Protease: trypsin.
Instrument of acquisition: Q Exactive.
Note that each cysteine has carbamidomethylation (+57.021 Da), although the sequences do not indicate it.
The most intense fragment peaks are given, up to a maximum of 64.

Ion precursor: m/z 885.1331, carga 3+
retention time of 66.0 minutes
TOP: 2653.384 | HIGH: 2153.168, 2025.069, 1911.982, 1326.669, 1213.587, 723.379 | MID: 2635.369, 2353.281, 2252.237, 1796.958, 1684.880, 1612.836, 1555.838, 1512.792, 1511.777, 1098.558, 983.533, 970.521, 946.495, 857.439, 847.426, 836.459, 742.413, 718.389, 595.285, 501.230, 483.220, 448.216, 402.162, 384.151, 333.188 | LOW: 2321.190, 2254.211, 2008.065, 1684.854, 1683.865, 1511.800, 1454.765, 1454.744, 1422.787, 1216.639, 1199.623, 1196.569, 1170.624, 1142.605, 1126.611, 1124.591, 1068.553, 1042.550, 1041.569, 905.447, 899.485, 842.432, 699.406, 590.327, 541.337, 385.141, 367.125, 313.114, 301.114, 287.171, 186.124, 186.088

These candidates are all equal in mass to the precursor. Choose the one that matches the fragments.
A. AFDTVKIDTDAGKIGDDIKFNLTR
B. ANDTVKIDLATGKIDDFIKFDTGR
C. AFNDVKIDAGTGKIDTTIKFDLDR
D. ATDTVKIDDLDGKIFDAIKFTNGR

B fits best.

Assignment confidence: confident
Peaks accounted for: 333.188 is y3+, 448.216 is y4+, 595.285 is y5+, 723.379 is y6+, 836.459 is y7+, 983.533 is y8+, 1098.558 is y9+, 1213.587 is y10+, 1326.669 is y11+, 1454.765 is y12+, 1511.777 is y13+, 1612.836 is y14+, 1683.865 is y15+, 842.432 is y15++, 1796.958 is y16+, 1911.982 is y17+, 2025.069 is y18+, 2153.168 is y19+, 2252.237 is y20+, 1126.611 is y20++, 2353.281 is y21+, 186.088 is b2+, 301.114 is b3+, 402.162 is b4+, 501.230 is b5+, 742.413 is b7+, 857.439 is b8+, 970.521 is b9+, 1142.605 is b11+, 1199.623 is b12+, 1555.838 is b15+, 2321.190 is b21+, 1196.569 is y10-NH3+, 384.151 is b4-H2O+, 483.220 is b5-H2O+, 1124.591 is b11-H2O+, 1422.787 is b14-H2O+, 2653.384 is parent+, 186.124 is int GK, 287.171 is int TGK, 1512.792 is y13+ iso1, 1684.854 is y15+ iso1, 1684.880 is y15+ iso1